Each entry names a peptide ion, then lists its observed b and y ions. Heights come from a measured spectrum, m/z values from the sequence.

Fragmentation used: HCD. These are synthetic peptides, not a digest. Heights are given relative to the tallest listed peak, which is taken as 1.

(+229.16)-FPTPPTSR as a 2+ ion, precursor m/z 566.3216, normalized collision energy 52
175.119 : 0.600 = y1
230.629 : 0.020 = y4++
262.151 : 0.160 = y2
279.156 : 0.060 = y5++
363.199 : 0.050 = y3
377.239 : 1.000 = b1
460.251 : 0.200 = y4
474.291 : 0.120 = b2
557.304 : 0.430 = y5
575.339 : 0.460 = b3
658.352 : 0.030 = y6
755.405 : 0.100 = y7

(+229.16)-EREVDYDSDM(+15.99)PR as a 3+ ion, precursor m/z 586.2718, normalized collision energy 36
175.119 : 0.080 = y1
258.161 : 0.040 = b2++
272.172 : 0.080 = y2
322.682 : 0.070 = b3++
359.213 : 0.030 = b1
372.216 : 0.030 = b4++
419.207 : 0.100 = y3
429.730 : 0.900 = b5++
511.261 : 0.040 = b6++
568.775 : 0.510 = b7++
612.291 : 0.060 = b8++
621.266 : 0.100 = y5
669.804 : 1.000 = b9++
736.293 : 0.050 = y6
743.322 : 0.060 = b10++
858.452 : 0.020 = b5
899.356 : 0.070 = y7
1014.383 : 0.020 = y8
1338.601 : 0.020 = b9

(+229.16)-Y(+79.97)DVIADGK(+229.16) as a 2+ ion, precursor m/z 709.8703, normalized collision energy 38
376.276 : 0.100 = y1
433.297 : 1.000 = y2
473.200 : 0.120 = b1
548.324 : 0.160 = y3
588.227 : 0.620 = b2
619.361 : 0.270 = y4
687.295 : 0.290 = b3
732.445 : 0.150 = y5
800.379 : 0.190 = b4
831.514 : 0.120 = y6
871.416 : 0.080 = b5
946.541 : 0.050 = y7
986.443 : 0.260 = b6
1043.465 : 0.020 = b7

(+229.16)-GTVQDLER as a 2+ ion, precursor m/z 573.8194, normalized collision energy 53
175.119 : 1.000 = y1
287.192 : 0.190 = b1
304.162 : 0.080 = y2
388.239 : 0.630 = b2
417.246 : 0.360 = y3
487.308 : 0.360 = b3
532.273 : 0.040 = y4
615.366 : 0.140 = b4
730.393 : 0.320 = b5

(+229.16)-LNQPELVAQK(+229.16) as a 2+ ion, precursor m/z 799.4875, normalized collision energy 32
343.254 : 0.420 = b1
376.276 : 0.360 = y1
457.297 : 0.450 = b2
504.334 : 0.320 = y2
507.313 : 0.030 = y7++
575.371 : 0.620 = y3
585.356 : 0.870 = b3
674.440 : 0.270 = y4
682.409 : 0.030 = b4
787.524 : 0.200 = y5
811.451 : 0.260 = b5
916.567 : 0.070 = y6
924.535 : 0.310 = b6
1013.619 : 1.000 = y7
1023.604 : 0.330 = b7
1094.641 : 0.170 = b8
1141.678 : 0.100 = y8
1222.699 : 0.130 = b9
1255.721 : 0.250 = y9

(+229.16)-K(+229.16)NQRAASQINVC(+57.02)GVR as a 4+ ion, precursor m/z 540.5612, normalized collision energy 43
175.119 : 0.820 = y1
274.187 : 0.070 = y2
294.218 : 0.060 = b1++
329.215 : 0.120 = b4+++
331.209 : 0.400 = y3
351.239 : 0.040 = b2++
352.894 : 0.020 = b5+++
376.573 : 0.040 = b6+++
405.584 : 0.150 = b7+++
415.268 : 0.100 = b3++
448.270 : 0.720 = b8+++
485.965 : 0.140 = b9+++
491.239 : 0.840 = y4
493.319 : 0.050 = b4++
523.979 : 0.350 = b10+++
564.356 : 0.090 = b6++
587.428 : 0.050 = b1
590.308 : 0.480 = y5
607.872 : 0.500 = b7++
662.375 : 0.050 = b14+++
671.901 : 1.000 = b8++
704.351 : 0.730 = y6
728.443 : 0.140 = b9++
785.465 : 0.340 = b10++
817.435 : 0.110 = y7
1032.526 : 0.050 = y9
1103.563 : 0.020 = y10
1174.600 : 0.050 = y11

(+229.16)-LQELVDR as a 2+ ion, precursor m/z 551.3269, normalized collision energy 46
175.119 : 1.000 = y1
290.146 : 0.080 = y2
343.254 : 0.280 = b1
389.214 : 0.050 = y3
471.313 : 0.360 = b2
502.298 : 0.130 = y4
600.355 : 0.610 = b3
631.341 : 0.030 = y5
713.440 : 0.130 = b4
759.400 : 0.040 = y6
812.508 : 0.010 = b5

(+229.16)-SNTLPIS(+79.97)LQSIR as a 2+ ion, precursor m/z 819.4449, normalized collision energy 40
175.119 : 0.560 = y1
288.203 : 0.100 = y2
317.202 : 0.360 = b1
375.235 : 0.150 = y3
431.245 : 0.420 = b2
503.294 : 0.100 = y4
532.293 : 0.970 = b3
616.378 : 0.150 = y5
645.377 : 1.000 = b4
742.430 : 0.050 = b5
855.514 : 0.070 = b6

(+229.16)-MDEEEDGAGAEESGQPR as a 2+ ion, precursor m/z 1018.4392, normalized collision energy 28
272.172 : 0.170 = y2
361.211 : 0.130 = b1
476.238 : 0.470 = b2
544.284 : 0.160 = y5
605.280 : 0.100 = b3
673.326 : 0.140 = y6
734.323 : 0.130 = b4
863.365 : 0.090 = b5
930.428 : 0.130 = y9
978.392 : 0.910 = b6
1001.465 : 0.100 = y10
1058.486 : 1.000 = y11
1106.451 : 0.090 = b8
1173.513 : 0.110 = y12
1302.556 : 0.130 = y13
1363.552 : 0.090 = b11
1492.595 : 0.120 = b12
1560.641 : 0.150 = y15